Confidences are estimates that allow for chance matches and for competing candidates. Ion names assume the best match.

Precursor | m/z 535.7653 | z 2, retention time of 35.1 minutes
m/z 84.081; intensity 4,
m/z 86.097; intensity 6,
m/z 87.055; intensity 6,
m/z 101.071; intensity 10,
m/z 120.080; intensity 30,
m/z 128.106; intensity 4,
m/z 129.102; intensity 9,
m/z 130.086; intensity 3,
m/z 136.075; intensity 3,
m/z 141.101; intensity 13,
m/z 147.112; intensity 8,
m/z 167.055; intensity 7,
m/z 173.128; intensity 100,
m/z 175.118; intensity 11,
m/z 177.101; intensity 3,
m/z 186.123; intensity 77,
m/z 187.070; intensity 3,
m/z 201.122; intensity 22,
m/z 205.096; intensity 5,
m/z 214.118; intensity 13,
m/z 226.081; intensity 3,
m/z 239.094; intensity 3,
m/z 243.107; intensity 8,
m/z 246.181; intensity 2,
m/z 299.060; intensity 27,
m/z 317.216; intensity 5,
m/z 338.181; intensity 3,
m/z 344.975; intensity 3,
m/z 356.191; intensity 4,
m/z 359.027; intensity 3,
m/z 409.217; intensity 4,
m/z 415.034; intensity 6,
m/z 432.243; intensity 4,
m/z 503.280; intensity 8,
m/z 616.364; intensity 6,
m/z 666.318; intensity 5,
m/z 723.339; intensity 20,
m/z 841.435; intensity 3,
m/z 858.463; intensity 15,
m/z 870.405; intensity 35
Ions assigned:
a2+	173.128
y7+	870.405
immonium F	120.080
b2+	201.122
y6+	723.339
y1+	175.118
immonium Q	101.071
y5+	666.318
internal FG	205.096
y3+	409.217
y2+	338.181
internal GE	187.070
internal FG-CO	177.101
immonium Y	136.075
Match: TVFGEQAYR, 99%
PTMs: none; Formula: C48H71N13O15; Mass error: -3.0 ppm; Bond coverage: 6 of 8; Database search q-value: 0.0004; Source protein: 3-oxoacyl-[acyl-carrier-protein] synthase 2 (fabF, A0A0K2G906); Species: Nitrospira moscoviensis

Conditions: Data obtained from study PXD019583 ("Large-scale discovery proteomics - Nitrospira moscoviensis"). The biological source of the sample is Nitrospira moscoviensis. Sample conditions: run type: fraction series; strain: M-1; genome: NZ_CP011801.1; material: cells; medium: NOB mineral salts medium with nitrite; setting: membrane bioreactor, steady state; extract: soluble protein fraction, high pH reversed-phase fractionated; fraction: high pH fraction 3. Digestion was done with trypsin. The peptides were measured on Q Exactive.